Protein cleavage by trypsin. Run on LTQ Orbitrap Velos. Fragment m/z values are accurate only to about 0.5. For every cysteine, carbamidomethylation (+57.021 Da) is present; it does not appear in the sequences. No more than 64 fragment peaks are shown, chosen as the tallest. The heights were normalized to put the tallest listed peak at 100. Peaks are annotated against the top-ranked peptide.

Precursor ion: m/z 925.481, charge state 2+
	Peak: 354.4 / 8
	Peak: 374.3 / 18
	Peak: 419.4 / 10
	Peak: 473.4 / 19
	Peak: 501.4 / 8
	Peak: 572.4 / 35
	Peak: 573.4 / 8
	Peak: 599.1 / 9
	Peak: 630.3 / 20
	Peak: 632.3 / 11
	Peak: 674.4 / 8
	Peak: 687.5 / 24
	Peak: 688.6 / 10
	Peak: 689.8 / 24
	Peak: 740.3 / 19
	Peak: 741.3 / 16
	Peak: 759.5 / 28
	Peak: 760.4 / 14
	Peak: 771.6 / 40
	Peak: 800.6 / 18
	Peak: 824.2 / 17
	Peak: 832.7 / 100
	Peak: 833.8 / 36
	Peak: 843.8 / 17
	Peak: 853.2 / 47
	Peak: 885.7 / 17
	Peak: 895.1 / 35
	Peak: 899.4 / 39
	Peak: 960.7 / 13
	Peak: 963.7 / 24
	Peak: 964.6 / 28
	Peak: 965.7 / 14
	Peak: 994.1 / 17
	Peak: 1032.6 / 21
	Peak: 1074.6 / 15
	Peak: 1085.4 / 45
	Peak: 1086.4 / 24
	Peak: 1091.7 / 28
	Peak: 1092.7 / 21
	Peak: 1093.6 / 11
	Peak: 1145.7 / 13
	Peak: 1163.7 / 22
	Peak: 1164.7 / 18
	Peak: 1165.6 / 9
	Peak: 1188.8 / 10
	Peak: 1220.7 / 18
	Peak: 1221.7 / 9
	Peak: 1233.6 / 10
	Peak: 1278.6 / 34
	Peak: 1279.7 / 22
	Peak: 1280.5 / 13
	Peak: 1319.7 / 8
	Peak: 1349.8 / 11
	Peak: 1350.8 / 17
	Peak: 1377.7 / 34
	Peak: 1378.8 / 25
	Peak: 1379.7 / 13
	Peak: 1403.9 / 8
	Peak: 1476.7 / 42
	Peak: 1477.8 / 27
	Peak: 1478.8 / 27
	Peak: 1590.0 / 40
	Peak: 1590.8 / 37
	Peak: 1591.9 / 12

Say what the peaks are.
374.3: y3 +INK
473.4: y4 +V
572.4: y5 +V
687.5: y6 +D
800.6: y7 +I
963.7: y8 +Y
1091.7: y9 +K
1220.7: y10 +E
1349.8: y11 +E
1478.8: y12 +E
740.3: y12²⁺
832.7: y14²⁺ +GK
501.4: b5
630.3: b6 +E
759.5: b7 +E
1163.7: b10 +KYI
1278.6: b11 +D
1377.7: b12 +V
1476.7: b13 +V
1590.0: b14 +I
1074.6: y9-NH3
354.4: b4-H2O
1032.6: b9-H2O
1145.7: b10-H2O
573.4: y5 M+1
688.6: y6 M+1
760.4: b7 M+1
1092.7: y9 M+1
1164.7: b10 M+1
1221.7: y10 M+1
1279.7: b11 M+1
1378.8: b12 M+1
1477.8: b13 M+1
1590.8: b14 M+1

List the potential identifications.
GEGKEEEKYIDVVINK 0.99

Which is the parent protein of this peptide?
KH domain-containing, RNA-binding, signal transduction-associated protein 3 (Khdrbs3, Q9R226), residues 37 to 52.

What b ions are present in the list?
b5, b6, b7, b10, b11, b12, b13 and b14.

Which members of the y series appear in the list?
y3, y4, y5, y6, y7, y8, y9, y10, y11, y12 and y14.